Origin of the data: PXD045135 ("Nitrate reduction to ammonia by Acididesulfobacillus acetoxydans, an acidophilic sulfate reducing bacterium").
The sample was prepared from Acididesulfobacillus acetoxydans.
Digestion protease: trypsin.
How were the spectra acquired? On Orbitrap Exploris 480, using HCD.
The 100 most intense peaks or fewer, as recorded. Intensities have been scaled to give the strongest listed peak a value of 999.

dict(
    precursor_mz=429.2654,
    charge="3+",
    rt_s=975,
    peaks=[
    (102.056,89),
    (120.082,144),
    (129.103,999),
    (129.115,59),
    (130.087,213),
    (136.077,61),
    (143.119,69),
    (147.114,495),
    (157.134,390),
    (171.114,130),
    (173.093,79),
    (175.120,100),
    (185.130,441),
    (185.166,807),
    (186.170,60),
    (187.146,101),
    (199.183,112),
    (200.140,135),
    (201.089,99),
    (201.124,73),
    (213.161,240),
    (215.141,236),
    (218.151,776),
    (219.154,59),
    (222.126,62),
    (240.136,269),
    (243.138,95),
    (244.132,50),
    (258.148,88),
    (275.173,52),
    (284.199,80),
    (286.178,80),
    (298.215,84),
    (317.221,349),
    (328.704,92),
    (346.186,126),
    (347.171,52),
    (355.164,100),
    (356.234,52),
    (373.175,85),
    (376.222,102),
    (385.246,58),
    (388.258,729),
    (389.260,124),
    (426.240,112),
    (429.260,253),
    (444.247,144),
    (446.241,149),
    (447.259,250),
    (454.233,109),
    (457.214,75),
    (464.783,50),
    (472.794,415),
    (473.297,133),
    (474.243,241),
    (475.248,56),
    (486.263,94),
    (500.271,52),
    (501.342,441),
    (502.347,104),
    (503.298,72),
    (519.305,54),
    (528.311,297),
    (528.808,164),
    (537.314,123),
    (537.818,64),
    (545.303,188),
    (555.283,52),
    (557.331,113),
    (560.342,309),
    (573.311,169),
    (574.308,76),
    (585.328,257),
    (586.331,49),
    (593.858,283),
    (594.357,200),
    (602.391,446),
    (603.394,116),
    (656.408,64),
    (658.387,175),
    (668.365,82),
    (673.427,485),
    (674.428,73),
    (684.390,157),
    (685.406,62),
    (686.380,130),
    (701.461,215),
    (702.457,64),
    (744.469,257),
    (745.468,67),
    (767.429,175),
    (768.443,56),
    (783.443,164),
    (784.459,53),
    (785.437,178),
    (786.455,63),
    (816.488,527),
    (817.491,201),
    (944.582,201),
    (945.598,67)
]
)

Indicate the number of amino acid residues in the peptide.
A total of 12 residues.

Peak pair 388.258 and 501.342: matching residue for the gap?
The spacing comes out at 113.084. That corresponds to leucine or isoleucine (L/I), residue mass 113.084.

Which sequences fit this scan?
VLEKDVTLAVAK (99%)

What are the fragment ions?
102.06 imm(E), 129.10 y1-H2O+, 130.09 y1-NH3+, 143.12 internal-AV-CO, 147.11 y1+, 171.11 internal-AV, 185.17 a2+, 186.17 a2+ M+1, 187.15 internal-TL-CO, 200.14 y2-H2O+, 201.12 y2-NH3+, 213.16 b2+, 215.14 internal-TL, 218.15 y2+, 219.15 y2+ M+1, 240.14 internal-EK-H2O, 244.13 internal-KD, 258.15 internal-EK, 284.20 internal-LAV, 286.18 internal-TLA, 317.22 y3+, 355.16 internal-EKD-H2O, 373.18 internal-EKD, 385.25 internal-VTLA, 388.26 y4+, 389.26 y4+ M+1, 444.25 internal-KDVT, 472.79 y9++, 473.30 y9++ M+1, 501.34 y5+, 502.35 y5+ M+1, 528.31 y10-H2O++, 528.81 y10-H2O++ M+1, 537.31 y10++, 537.82 y10++ M+1, 557.33 a5+, 585.33 b5+, 586.33 b5+ M+1, 593.86 y11++, 594.36 y11++ M+1, 602.39 y6+, 603.39 y6+ M+1, 701.46 y7+, 767.43 b7-H2O+, 816.49 y8+, 817.49 y8+ M+1, 944.58 y9+
Further peaks fit a co-eluting peptide: LALIATQK (2+, m/z 429.28): 185.13 b2+, 275.17 y2+, 298.22 b3+, 376.22 y3+, 447.26 y4+, 560.34 y5+, 673.43 y6+, 744.47 y7+